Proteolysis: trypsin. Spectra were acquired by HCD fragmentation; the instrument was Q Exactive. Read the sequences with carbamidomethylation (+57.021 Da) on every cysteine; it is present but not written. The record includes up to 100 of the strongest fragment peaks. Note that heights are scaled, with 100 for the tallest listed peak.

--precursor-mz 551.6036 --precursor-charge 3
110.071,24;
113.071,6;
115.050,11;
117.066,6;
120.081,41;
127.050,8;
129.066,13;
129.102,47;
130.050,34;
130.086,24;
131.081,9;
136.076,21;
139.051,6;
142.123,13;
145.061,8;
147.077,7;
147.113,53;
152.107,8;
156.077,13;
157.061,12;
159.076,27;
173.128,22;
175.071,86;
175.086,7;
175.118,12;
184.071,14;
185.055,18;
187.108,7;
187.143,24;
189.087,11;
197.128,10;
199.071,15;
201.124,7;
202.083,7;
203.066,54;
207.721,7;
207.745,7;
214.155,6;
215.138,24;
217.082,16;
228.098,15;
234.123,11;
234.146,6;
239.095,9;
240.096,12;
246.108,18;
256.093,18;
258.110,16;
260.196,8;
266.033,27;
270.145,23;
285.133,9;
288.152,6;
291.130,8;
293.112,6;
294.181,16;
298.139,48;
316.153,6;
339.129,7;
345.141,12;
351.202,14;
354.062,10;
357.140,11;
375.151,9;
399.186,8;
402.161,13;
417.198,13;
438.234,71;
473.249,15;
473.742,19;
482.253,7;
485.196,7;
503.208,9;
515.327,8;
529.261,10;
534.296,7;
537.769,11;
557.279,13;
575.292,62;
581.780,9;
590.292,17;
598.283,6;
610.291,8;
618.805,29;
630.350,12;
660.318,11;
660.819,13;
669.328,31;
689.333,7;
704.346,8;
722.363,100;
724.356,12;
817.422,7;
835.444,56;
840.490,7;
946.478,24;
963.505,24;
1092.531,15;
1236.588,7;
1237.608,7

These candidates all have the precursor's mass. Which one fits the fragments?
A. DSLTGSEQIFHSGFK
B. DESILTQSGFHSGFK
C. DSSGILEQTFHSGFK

Answer: A, DSLTGSEQIFHSGFK.

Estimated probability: 0.99
Peak assignments: 110.07 is imm H, 117.07 is int. GS-CO, 120.08 is imm F, 127.05 is int. GS-H2O, 129.10 is y1-H2O+, 130.09 is y1-NH3+, 131.08 is int. TG-CO, 145.06 is int. GS, 147.11 is y1+, 159.08 is int. TG, 173.13 is int. SL-CO, 175.07 is a2+, 185.06 is b2-H2O+, 187.14 is int. LT-CO, 189.09 is int. SE-CO, 197.13 is int. LT-H2O, 199.07 is int. SE-H2O, 201.12 is int. SL, 203.07 is b2+, 215.14 is int. LT, 217.08 is int. SE, 228.10 is int. TGS-H2O, 240.10 is int. EQ-H2O, 246.11 is int. TGS, 258.11 is int. EQ, 285.13 is int. FH, 288.15 is y5++, 294.18 is y2+, 298.14 is b3-H2O+, 316.15 is b3+, 345.14 is int. SEQ, 351.20 is y3+, 375.15 is int. TGSE, 399.19 is b4-H2O+, 402.16 is int. GSEQ, 417.20 is b4+, 438.23 is y4+, 473.25 is y8-H2O++, 473.74 is y8-NH3++, 482.25 is y8++, 537.77 is y9-H2O++, 557.28 is y5-H2O+, 575.29 is y5+, 581.78 is y10-NH3++, 590.29 is y10++, 610.29 is y11-NH3++, 618.81 is y11++, 660.32 is y12-H2O++, 660.82 is y12-NH3++, 669.33 is y12++, 704.35 is y6-H2O+, 722.36 is y6+, 835.44 is y7+, 946.48 is y8-NH3+, 963.51 is y8+, 1236.59 is y11+